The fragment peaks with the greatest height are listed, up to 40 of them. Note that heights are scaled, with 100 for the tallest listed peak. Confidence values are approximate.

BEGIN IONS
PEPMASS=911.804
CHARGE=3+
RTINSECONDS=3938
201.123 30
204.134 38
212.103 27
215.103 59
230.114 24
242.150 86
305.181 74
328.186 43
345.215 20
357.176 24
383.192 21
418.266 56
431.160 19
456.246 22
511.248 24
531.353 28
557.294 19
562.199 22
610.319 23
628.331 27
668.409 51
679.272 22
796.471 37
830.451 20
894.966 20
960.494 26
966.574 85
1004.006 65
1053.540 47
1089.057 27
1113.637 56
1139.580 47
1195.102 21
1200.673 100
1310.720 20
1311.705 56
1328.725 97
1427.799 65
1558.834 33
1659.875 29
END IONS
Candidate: VDIQTAVSMETMVQSFGIQHLLTGK
Est. probability: 99%
Modified residues: none | Theoretical neutral mass: 2732.3877 Da | Explained intensity: 92% | Bond coverage: 21 of 24 | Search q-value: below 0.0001 | Protein's organism: Giardia duodenalis
Identified fragments:
204.134 → y2
305.181 → y3
418.266 → y4
531.353 → y5
668.409 → y6
796.471 → y7
966.574 → y9
1113.637 → y10
1200.673 → y11
1328.725 → y12
1427.799 → y13
1558.834 → y14
1659.875 → y15
830.451 → y15^2
894.966 → y16^2
960.494 → y17^2
1004.006 → y18^2
1053.540 → y19^2
1089.057 → y20^2
1139.580 → y21^2
215.103 → b2
328.186 → b3
456.246 → b4
557.294 → b5
628.331 → b6
201.123 → y4-NH3^2
1310.720 → y12-H2O
1311.705 → y12-NH3
1195.102 → y22-NH3^2
610.319 → b6-H2O
212.103 → internal QT-H2O
230.114 → internal QT
242.150 → internal IQ
357.176 → internal DIQ

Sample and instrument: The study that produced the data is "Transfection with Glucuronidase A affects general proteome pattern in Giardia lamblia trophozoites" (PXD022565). The sample comes from Giardia duodenalis assemblage B. Sample conditions: strain: WBC6; material: trophozoites; genotype: wild type (untransfected); medium: modified TYI-S-33. The digestion used trypsin. Instrument used: Q Exactive HF. Fragmentation used: HCD.